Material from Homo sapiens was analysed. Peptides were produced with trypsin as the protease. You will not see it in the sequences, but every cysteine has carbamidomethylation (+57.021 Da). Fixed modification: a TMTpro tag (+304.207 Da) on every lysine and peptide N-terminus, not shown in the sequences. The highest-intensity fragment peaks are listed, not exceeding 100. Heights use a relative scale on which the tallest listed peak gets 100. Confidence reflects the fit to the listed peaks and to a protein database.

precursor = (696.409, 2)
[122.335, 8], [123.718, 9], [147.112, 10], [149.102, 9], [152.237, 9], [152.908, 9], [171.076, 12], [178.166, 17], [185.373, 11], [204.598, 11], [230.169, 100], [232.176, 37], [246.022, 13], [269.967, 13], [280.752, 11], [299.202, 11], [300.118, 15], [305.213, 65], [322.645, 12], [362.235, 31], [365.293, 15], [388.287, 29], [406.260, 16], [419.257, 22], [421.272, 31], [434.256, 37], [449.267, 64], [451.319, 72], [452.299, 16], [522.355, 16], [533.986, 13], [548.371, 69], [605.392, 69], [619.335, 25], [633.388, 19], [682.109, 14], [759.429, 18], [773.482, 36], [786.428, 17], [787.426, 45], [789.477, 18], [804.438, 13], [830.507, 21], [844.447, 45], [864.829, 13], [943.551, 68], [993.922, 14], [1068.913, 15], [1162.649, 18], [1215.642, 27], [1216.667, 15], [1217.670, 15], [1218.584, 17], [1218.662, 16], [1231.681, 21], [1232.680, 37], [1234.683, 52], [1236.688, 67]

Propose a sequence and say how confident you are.
1) GSP[Oxidation]GPAGPK, probability 90%

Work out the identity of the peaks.
451.319 [y1]; 548.371 [y2]; 605.392 [y3]; 773.482 [y5]; 830.507 [y6]; 943.551 [y7]; 362.235 [b1]; 449.267 [b2]; 619.335 [b4]; 787.426 [b6]; 844.447 [b7]; 421.272 [a2]; 759.429 [a6]; 305.213 [cleaved tag]

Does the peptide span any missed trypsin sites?
None.

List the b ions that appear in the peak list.
b1, b2, b4, b6 and b7.

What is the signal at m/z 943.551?
The m/z 943.551 peak is y7, meaning the last 7 residues (PGPAGPK), charge 1+.

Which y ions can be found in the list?
y1, y2, y3, y5, y6 and y7.